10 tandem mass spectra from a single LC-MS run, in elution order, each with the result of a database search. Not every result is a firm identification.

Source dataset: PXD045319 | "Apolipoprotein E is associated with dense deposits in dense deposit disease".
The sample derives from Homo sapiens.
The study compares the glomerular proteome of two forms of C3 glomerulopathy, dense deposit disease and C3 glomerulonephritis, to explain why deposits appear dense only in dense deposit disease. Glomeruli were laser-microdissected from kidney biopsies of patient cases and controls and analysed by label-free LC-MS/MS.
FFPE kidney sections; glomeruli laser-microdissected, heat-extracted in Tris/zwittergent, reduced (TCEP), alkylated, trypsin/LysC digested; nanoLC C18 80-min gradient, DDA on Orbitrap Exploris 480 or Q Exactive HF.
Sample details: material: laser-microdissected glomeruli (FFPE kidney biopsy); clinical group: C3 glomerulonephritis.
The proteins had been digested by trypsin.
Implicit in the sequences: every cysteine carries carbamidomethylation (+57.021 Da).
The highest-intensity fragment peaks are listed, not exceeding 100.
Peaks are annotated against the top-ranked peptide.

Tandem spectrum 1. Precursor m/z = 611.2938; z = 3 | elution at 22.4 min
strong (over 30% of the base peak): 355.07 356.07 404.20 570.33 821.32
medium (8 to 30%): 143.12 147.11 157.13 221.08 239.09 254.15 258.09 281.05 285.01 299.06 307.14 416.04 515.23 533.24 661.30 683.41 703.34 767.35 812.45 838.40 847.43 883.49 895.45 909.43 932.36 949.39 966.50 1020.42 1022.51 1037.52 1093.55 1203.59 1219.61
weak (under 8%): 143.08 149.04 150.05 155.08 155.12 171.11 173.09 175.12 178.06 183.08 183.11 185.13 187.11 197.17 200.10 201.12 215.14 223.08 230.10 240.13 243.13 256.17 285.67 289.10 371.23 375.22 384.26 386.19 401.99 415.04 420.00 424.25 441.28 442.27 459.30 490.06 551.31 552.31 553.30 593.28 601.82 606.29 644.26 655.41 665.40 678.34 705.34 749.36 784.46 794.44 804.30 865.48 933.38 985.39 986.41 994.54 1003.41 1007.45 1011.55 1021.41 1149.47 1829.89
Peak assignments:
- y1+, 147.11
- b2-H2O+, 254.15
- b5++, 285.67
- y2+, 307.14
- b3+, 371.23
- y3-H2O+, 386.19
- y3+, 404.20
- b4-H2O+, 424.25
- int. K[+14.0157]VAQ, 441.28
- y4-H2O+, 515.23
- y4+, 533.24
- b5-H2O+, 552.31
- b5-NH3+, 553.30
- b5+, 570.33
- y5-NH3+, 644.26
- a6+, 655.41
- y5+, 661.30
- b6-H2O+, 665.40
- b6+, 683.41
- a7+, 784.46
- b7-H2O+, 794.44
- y6-NH3+, 804.30
- b7+, 812.45
- y6+, 821.32
- b8-H2O+, 865.48
- b8+, 883.49
- y7-NH3+, 932.36
- y7+, 949.39
- b9+, 1011.55
- y8+, 1020.42
- y9+, 1149.47
Peptide candidates:
- EK[+14.0157]VAQLEAQCQEPCK (0.80)
- E[+14.0157]KVAQLEAQCQEPCK (0.10)

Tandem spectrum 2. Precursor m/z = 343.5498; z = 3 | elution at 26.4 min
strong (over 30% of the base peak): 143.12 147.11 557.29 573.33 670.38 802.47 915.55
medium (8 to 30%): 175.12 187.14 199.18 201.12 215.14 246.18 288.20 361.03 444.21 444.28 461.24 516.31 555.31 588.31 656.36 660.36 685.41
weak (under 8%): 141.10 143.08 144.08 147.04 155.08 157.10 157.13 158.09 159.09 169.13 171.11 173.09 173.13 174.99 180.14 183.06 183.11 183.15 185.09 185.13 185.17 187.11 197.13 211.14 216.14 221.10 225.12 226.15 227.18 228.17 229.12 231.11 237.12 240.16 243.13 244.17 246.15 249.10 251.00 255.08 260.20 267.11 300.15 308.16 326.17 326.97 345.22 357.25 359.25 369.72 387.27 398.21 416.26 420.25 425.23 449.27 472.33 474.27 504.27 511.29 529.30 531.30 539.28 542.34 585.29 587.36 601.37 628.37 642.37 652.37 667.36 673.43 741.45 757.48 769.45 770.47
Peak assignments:
- y1+, 147.11
- y3++, 180.14
- a2+, 199.18
- b2+, 227.18
- y2-H2O+, 228.17
- y2+, 246.18
- int. K[+14.0157]EGD, 444.21
- y8-H2O++, 449.27
- b6-H2O+, 652.37
- y6+, 660.36
- b6+, 670.38
- y7+, 802.47
- y8+, 915.55
Peptide candidates:
- LIK[+14.0157]EGDIVK (0.65)
- ILK[+14.0157]EGDLVK (0.20)
- LIKE[+14.0157]GDIVK (0.05)

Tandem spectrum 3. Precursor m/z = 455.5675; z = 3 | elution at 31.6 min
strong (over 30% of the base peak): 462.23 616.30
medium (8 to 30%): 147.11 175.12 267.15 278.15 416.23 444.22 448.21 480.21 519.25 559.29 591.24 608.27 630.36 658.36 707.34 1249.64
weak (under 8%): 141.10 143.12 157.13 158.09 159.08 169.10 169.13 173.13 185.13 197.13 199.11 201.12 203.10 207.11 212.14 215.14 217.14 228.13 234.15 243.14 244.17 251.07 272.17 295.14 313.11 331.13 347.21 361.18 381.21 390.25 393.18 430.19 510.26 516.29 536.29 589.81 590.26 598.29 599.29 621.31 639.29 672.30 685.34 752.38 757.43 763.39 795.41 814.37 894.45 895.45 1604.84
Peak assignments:
- y1+, 147.11
- y2+, 278.15
- int. QSD-H2O, 313.11
- int. QSD, 331.13
- b3+, 347.21
- y3+, 393.18
- int. VQSD, 430.19
- b4-H2O+, 444.22
- b4+, 462.23
- y4+, 480.21
- b5+, 559.29
- y5-H2O+, 590.26
- y5-NH3+, 591.24
- y5+, 608.27
- a6+, 630.36
- b6+, 658.36
- y6+, 707.34
- b7+, 757.43
Peptide candidates:
- K[+14.0157]FGDPVVQSDMK (0.90)

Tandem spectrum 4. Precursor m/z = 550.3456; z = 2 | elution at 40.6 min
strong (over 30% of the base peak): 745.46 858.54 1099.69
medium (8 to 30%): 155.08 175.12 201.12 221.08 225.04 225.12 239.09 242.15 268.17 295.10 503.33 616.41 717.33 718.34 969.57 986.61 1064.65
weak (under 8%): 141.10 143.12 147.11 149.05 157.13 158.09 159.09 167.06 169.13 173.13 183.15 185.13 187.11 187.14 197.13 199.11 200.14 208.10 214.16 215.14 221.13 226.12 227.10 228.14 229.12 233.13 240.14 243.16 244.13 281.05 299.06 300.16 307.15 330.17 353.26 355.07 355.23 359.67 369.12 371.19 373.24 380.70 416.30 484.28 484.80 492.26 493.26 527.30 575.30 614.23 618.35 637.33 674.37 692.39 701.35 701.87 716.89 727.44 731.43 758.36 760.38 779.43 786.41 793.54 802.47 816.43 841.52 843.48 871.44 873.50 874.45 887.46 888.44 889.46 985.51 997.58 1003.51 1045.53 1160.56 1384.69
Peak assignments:
- y1-NH3+, 158.09
- int. LS-CO, 173.13
- y1+, 175.12
- int. LS, 201.12
- a2+, 214.16
- b2-NH3+, 225.12
- b2+, 242.15
- b3+, 355.23
- int. QLE, 371.19
- y6++, 373.24
- y3+, 416.30
- b4+, 484.28
- y8-H2O++, 484.80
- y4+, 503.33
- y5+, 616.41
- y6-H2O+, 727.44
- y6+, 745.46
- y7-NH3+, 841.52
- y7+, 858.54
- y8-NH3+, 969.57
- y8+, 986.61
- p+, 1099.69
Peptide candidates:
- LQLELSK[+14.0157]VR (0.90)

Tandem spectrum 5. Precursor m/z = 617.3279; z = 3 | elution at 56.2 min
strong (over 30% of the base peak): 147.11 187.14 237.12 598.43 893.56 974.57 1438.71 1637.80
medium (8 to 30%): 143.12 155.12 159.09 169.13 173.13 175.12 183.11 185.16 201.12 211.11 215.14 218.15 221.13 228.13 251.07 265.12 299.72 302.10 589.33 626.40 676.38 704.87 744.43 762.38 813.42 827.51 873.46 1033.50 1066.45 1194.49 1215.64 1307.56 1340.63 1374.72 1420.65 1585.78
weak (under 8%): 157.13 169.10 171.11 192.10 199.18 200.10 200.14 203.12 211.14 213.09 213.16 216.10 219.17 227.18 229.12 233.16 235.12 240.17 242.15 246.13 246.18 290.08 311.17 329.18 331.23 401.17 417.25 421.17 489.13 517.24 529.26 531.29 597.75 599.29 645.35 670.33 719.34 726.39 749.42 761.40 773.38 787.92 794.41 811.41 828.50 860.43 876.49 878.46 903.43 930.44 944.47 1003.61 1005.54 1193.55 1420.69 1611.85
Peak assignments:
- y1+, 147.11
- a2+, 200.14
- b2-NH3+, 211.11
- b2+, 228.13
- y5++, 299.72
- b3-H2O+, 311.17
- b3+, 329.18
- y5+, 598.43
- y13++, 761.40
- y7+, 827.51
- y15-NH3++, 860.43
- y8+, 974.57
- y12+, 1374.72
Peptide candidates:
- LNTFGDEVFNDPK[+14.0157]VLK (0.35)

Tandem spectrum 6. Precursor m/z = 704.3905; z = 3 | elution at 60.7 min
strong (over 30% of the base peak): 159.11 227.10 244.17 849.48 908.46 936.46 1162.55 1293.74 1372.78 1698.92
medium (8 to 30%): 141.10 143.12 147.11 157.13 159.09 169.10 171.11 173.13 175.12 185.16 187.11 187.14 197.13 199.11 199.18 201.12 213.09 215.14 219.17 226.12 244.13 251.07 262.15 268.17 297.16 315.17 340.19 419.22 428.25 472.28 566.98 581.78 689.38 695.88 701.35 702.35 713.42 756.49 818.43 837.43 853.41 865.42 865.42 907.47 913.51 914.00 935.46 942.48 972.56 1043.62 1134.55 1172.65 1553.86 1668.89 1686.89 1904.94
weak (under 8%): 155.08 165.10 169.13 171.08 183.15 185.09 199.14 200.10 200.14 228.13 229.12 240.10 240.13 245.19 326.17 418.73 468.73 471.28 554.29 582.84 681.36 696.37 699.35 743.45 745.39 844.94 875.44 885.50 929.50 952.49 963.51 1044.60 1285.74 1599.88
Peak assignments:
- y1+, 147.11
- a2+, 159.11
- b2-H2O+, 169.10
- b2+, 187.11
- y2+, 244.17
- b3-H2O+, 268.17
- y7+, 756.49
- y16++, 849.48
- y18++, 913.51
- y9+, 972.56
- y10+, 1043.62
- y11+, 1172.65
- y12+, 1285.74
- y13+, 1372.78
Peptide candidates:
- VSVGAPDLSLEASEGSIK[+14.0157]LPK (0.80)

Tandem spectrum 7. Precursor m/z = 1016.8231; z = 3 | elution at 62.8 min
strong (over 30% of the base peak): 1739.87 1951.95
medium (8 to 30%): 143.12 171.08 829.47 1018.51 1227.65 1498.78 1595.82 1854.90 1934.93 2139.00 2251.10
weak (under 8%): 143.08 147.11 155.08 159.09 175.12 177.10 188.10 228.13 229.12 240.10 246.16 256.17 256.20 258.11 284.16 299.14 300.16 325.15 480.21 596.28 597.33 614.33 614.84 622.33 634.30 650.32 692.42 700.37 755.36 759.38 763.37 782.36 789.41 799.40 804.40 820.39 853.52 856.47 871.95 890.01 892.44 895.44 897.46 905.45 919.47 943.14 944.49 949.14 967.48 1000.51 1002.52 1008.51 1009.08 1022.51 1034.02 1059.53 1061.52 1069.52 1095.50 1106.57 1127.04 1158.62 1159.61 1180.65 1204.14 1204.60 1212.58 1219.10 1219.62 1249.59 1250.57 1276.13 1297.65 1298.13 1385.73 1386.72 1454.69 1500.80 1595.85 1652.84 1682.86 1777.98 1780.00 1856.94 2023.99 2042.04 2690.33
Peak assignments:
- y1+, 175.12
- a2+, 177.10
- y11++, 614.33
- y6+, 692.42
- y15-H2O++, 789.41
- y7+, 829.47
- y17++, 892.44
- y8+, 944.49
- y11+, 1227.65
- y13+, 1385.73
- y14+, 1498.78
- y15+, 1595.82
- y16+, 1652.84
- y20-NH3+, 2023.99
- y27+, 2690.33
Peptide candidates:
- GFPGPP[+15.9949]GPDGLP[+15.9949]GSMGPP[+15.9949]GTPSVDHGFLVTR (0.10)
- GFP[+15.9949]GPP[+15.9949]GPDGLPGSMGPP[+15.9949]GTPSVDHGFLVTR (0.10)
- GFP[+15.9949]GPPGPDGLP[+15.9949]GSMGPP[+15.9949]GTPSVDHGFLVTR (0.10)

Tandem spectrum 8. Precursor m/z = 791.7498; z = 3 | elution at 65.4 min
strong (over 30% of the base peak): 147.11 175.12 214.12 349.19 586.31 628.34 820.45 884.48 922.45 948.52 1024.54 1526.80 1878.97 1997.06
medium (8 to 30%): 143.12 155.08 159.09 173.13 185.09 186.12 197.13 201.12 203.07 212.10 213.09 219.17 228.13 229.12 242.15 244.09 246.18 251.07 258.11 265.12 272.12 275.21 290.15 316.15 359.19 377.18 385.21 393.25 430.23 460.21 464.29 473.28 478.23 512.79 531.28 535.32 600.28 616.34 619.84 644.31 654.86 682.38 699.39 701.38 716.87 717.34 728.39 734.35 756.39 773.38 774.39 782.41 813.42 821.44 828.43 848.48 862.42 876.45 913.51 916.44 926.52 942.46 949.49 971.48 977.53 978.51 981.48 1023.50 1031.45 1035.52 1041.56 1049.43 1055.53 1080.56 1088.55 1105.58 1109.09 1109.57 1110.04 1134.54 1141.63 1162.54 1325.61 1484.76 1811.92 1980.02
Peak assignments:
- y1+, 147.11
- int. PS, 185.09
- a2+, 186.12
- y3++, 197.13
- b2+, 214.12
- int. QL, 242.15
- y2+, 246.18
- int. YT, 265.12
- int. PSS, 272.12
- int. AFA, 290.15
- a3+, 349.19
- b3+, 377.18
- y3+, 393.25
- b4-H2O+, 460.21
- y4+, 464.29
- b4+, 478.23
- y5+, 535.32
- y12++, 654.86
- y6+, 682.38
- y13++, 728.39
- b6+, 734.35
- y15++, 820.45
- y16++, 884.48
- y17++, 948.52
- y10+, 1024.54
- b19-H2O++, 1055.53
- y19++, 1080.56
- y20++, 1109.09
- y14+, 1526.80
- y17-NH3+, 1878.97
- y18-NH3+, 1980.02
- y18+, 1997.06
Peptide candidates:
- K[+27.9949]GYTQQLAFRQPSSAFAAFVK (0.90)

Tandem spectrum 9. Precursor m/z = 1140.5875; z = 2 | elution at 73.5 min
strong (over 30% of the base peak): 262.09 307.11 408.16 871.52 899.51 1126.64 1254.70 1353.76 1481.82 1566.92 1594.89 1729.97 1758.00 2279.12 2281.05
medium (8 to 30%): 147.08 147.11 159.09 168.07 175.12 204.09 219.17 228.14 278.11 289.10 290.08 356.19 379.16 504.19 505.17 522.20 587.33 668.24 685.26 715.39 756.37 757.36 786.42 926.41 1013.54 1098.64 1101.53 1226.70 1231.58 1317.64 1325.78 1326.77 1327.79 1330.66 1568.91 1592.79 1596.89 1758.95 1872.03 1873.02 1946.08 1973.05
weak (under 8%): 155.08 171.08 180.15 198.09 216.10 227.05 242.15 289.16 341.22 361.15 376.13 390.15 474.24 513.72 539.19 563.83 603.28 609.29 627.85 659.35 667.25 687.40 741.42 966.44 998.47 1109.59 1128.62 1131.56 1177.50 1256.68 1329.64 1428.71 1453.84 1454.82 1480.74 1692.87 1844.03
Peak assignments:
- y1+, 147.08
- int. NT-H2O, 198.09
- int. NT, 216.10
- int. IN, 228.14
- int. LQ, 242.15
- int. TC, 262.09
- int. YN, 278.11
- y2-H2O+, 289.10
- y2-NH3+, 290.08
- y2+, 307.11
- int. VLQ, 341.22
- int. NLQ, 356.19
- int. YNT-H2O, 361.15
- int. NTC, 376.13
- int. YNT, 379.16
- y3-H2O+, 390.15
- y3+, 408.16
- b4+, 474.24
- y4-H2O+, 504.19
- y4-NH3+, 505.17
- y4+, 522.20
- int. YNTC, 539.19
- b10++, 563.83
- b5+, 587.33
- b11++, 627.85
- y5-H2O+, 667.25
- y5-NH3+, 668.24
- y5+, 685.26
- a6+, 687.40
- b6+, 715.39
- b13++, 741.42
- b7+, 786.42
- a8+, 871.52
- b8+, 899.51
- y7+, 926.41
- b9+, 1013.54
- a10+, 1098.64
- b10+, 1126.64
- p-NH3++, 1131.56
- a11+, 1226.70
- b11+, 1254.70
- a12+, 1325.78
- b12+, 1353.76
- a13+, 1453.84
- b13+, 1481.82
- a14+, 1566.92
- b14+, 1594.89
- a15+, 1729.97
- b15+, 1758.00
- a16+, 1844.03
- b16+, 1872.03
- b16+ isotope, 1873.02
- b17+, 1973.05
Peptide candidates:
- MRSVLQAINLQVQIYNTCQ as its M+1 isotope (0.99)

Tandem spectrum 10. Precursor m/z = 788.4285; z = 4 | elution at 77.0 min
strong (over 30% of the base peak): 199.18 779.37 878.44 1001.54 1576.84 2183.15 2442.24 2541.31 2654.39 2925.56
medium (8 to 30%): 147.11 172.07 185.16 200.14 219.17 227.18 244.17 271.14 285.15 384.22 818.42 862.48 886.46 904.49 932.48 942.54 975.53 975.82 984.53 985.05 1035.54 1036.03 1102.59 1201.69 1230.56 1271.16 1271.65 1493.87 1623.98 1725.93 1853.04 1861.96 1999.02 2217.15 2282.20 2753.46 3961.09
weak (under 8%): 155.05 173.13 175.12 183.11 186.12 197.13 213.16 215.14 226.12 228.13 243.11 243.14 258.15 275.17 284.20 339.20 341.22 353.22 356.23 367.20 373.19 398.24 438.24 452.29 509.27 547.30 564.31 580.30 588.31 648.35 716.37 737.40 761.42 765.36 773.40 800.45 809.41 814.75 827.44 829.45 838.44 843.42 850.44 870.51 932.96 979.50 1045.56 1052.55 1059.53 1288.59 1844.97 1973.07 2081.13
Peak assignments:
- y1+, 147.11
- int. GN, 172.07
- int. VL-CO, 185.16
- int. PV, 197.13
- a2+, 199.18
- int. GK[+14.0157], 200.14
- int. VL, 213.16
- b2+, 227.18
- int. VQ, 228.13
- y2-NH3+, 258.15
- int. GNV, 271.14
- y2+, 275.17
- b3+, 284.20
- int. LGN, 285.15
- int. LVC, 373.19
- int. LGNV, 384.22
- b4+, 398.24
- y3+, 438.24
- y4+, 509.27
- int. PPVQAA, 564.31
- y5+, 580.30
- y21+++, 814.75
- y8+, 904.49
- y9+, 1001.54
- y18++, 1035.54
- y10+, 1102.59
- y22++, 1271.16
- y16+, 1861.96
- y17+, 1999.02
- y19+, 2183.15
- y20+, 2282.20
- y21+, 2442.24
- y22+, 2541.31
- y23+, 2654.39
- y24+, 2753.46
Peptide candidates:
- LLGNVLVCVLAHHFGK[+14.0157]EFTPPVQAAYQK (0.70)
- LLGNVLVCVLAHHFGKE[+14.0157]FTPPVQAAYQK (0.10)